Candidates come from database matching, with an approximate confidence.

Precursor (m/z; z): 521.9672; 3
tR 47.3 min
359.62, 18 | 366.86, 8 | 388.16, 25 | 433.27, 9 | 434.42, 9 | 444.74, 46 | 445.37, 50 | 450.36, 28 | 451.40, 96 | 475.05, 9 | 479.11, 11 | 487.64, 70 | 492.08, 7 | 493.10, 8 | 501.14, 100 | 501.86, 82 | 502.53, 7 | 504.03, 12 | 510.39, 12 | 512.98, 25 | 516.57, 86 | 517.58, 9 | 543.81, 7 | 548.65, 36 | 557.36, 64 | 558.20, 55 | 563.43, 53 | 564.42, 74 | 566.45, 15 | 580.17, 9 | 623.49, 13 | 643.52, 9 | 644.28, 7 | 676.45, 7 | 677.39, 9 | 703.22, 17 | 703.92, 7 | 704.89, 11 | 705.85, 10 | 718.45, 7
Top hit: [TMTpro]-EEPDGPALK[TMTpro] [98%]
Chemical formula: C57[13C]14H116N12[15N]4O22 | Monoisotopic mass: 1562.8801 Da | Intensity explained: 38% | Protein: Zinc finger MIZ domain-containing protein 2 (ZMIZ2, Q8NF64) | Residues: 693-701 | Organism: Homo sapiens | Precursor neutral mass: 1562.880 Da
Fragment assignments: 366.86 y4^2+, 388.16 b4^2+, 434.42 b1 or y1-NH3, 451.40 y1, 501.14 b7^2+ or y7^2+, 557.36 b8^2+, 563.43 b2, 564.42 y2

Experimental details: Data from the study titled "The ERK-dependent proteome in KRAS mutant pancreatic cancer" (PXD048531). The sample was prepared from Homo sapiens. Sample conditions: material: cultured cells; health: pancreatic ductal adenocarcinoma (KRAS mutant); extract: total peptides (global proteome); multiplexed conditions: SCH772984 1 uM vs vehicle (DMSO), 1 h and 24 h; fraction: 8. The proteins had been digested by trypsin. For these measurements the instrument was Orbitrap Fusion Lumos and fragmentation was done by CID. Fragment tolerance: 0.5 m/z.